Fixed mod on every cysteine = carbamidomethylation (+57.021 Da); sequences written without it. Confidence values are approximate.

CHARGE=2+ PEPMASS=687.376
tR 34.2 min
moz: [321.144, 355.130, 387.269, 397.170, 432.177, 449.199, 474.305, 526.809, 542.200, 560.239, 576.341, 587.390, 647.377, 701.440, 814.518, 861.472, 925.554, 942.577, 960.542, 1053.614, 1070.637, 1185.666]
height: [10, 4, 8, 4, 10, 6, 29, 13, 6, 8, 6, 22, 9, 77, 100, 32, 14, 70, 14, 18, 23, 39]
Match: TSDQQLNLSVLR
Est. probability: 0.99
PTMs: none
Chemical formula: C57H100N18O21
Explained intensity: 80%
Cleavages seen: 8 of 11
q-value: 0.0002
Protein match: Protein COFACTOR ASSEMBLY OF COMPLEX C SUBUNIT B CCB2, chloroplastic (CCB2, Q9FJ81)
Location: 39-50
Measured neutral mass: 1372.737 Da
Order not shown by the fragments: T1-S2, V10-R12
Interpreted peaks: {"814.518": "y7+", "701.440": "y6+", "942.577": "y8+", "1185.666": "y10+", "474.305": "y4+", "1070.637": "y9+", "587.390": "y5+", "1053.614": "y9-NH3+", "925.554": "y8-NH3+", "432.177": "b4+", "387.269": "y3+", "560.239": "b5+"}
Probably co-isolated: EGDLVDVAGTTIGK (2+, m/z 687.86): y6+ 576.341, y7+ 647.377, y9+ 861.472, y10+ 960.542

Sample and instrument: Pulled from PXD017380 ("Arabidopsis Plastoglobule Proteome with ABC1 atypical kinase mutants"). The sample under study is from Arabidopsis thaliana. Sample conditions: strain: Col-0; time: 2.5 weeks growth; medium: soil, 16 hour photoperiod. The sample was digested using trypsin. MS used: Q Exactive.